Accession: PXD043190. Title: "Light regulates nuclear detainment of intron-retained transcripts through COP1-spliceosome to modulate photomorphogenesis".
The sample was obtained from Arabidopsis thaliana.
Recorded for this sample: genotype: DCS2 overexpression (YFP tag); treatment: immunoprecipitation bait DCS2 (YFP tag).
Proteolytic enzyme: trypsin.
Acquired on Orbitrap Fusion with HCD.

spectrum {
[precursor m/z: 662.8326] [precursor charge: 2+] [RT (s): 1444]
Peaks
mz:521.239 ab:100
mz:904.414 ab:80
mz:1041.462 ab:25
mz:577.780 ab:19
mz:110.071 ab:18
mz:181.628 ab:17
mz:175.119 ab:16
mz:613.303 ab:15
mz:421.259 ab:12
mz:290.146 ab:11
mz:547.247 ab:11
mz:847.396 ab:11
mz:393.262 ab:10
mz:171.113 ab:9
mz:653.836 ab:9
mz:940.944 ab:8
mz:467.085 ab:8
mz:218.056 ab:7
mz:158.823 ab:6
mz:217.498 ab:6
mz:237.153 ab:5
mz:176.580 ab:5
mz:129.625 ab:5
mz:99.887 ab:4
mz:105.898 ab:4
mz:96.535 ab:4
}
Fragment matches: {"y1 +R": 175.119, "y2 +D": 290.146, "y4 +QE": 547.247, "y7 +GKD": 847.396, "y8 +G": 904.414, "y9 +H": 1041.462, "y9(2+)": 521.239, "y10(2+) +I": 577.780, "y11(2+) +A": 613.303, "b2 +VA": 171.113, "b4 +IH": 421.259, "a4": 393.262, "parent-H2O(2+)": 653.836, "immonium H": 110.071}
Candidate: VAIHGGKDQEDR
Estimated probability: 99%
Could also be: -
Share of listed intensity explained: 81%
Neutral mass: 1323.651 Da
Order not fixed by the main ion series: G6-D8, Q9-E10